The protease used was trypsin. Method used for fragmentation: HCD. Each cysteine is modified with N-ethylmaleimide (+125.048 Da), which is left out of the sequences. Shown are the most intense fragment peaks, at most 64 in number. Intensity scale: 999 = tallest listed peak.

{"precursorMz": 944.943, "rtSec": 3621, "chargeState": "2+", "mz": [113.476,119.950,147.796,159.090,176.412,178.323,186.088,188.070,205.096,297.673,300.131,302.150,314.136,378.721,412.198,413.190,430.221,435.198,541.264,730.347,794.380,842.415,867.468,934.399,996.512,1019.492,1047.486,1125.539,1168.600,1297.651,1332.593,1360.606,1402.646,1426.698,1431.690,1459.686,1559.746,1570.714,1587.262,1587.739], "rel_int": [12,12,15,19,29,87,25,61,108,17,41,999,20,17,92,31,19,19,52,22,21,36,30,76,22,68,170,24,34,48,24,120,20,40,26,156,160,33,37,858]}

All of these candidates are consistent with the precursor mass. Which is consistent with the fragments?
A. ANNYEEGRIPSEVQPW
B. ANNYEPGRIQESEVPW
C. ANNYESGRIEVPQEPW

The answer is A.

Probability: 99%
Assigned peaks: immonium W = 159.090; b(2) = 186.088; y(1) = 205.096; b(3) = 300.131; y(2) = 302.150; int PSE = 314.136; y(3)-H2O = 412.198; y(3)-NH3 = 413.190; int PSEVQ = 541.264; b(13)(2+) = 730.347; b(14)(2+) = 794.380; y(7) = 842.415; b(8) = 934.399; a(9) = 1019.492; b(9) = 1047.486; y(10) = 1168.600; y(11) = 1297.651; b(12) = 1360.606; y(12) = 1426.698; a(13) = 1431.690; b(13) = 1459.686; a(14) = 1559.746; b(14)-NH3 = 1570.714; b(14) = 1587.739